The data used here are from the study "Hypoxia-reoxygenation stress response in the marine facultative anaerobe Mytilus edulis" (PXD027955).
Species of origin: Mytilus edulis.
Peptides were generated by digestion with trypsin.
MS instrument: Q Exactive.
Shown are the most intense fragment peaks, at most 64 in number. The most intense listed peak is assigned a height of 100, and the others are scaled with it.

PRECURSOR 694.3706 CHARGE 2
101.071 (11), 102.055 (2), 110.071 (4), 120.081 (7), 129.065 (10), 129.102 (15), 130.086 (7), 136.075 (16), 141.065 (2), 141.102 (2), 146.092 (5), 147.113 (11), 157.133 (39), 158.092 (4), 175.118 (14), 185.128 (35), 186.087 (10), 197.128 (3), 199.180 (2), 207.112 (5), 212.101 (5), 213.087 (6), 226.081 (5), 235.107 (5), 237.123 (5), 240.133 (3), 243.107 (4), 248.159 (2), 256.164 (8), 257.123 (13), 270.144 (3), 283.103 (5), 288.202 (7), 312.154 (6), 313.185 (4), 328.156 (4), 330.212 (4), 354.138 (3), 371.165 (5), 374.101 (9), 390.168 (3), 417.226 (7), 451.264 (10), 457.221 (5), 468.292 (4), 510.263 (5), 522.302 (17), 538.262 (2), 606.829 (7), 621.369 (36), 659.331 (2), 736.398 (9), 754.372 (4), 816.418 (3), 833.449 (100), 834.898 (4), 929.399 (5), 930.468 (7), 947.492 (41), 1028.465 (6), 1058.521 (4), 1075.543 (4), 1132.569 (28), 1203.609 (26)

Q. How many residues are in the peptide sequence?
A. Peptide length = 13 residues.

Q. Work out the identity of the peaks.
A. {"175.118": "y1", "288.202": "y2", "451.264": "y3", "522.302": "y4", "621.369": "y5", "736.398": "y6", "833.449": "y7", "417.226": "y7^2+", "947.492": "y8", "1075.543": "y9", "1132.569": "y10", "1203.609": "y11", "185.128": "b2", "256.164": "b3", "313.185": "b4", "158.092": "y1-NH3", "816.418": "y7-NH3", "930.468": "y8-NH3", "1058.521": "y9-NH3", "538.262": "b6-NH3", "157.133": "a2", "129.065": "AG internal", "186.087": "GQ internal", "207.112": "AY-CO internal", "212.101": "NP internal", "213.087": "PD internal", "235.107": "AY internal", "243.107": "QN internal", "257.123": "AGQ internal", "312.154": "PDV internal", "371.165": "AGQN internal", "101.071": "immonium Q", "136.075": "immonium Y"}

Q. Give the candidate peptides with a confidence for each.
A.
* ALAGQNPDVAYLR	0.99

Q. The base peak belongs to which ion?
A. mz=833.449; ion=y7; description=the last 7 residues (PDVAYLR), charge 1+

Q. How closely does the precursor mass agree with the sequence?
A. Using the theoretical m/z of 694.3701, one obtains an error of +0.8 ppm.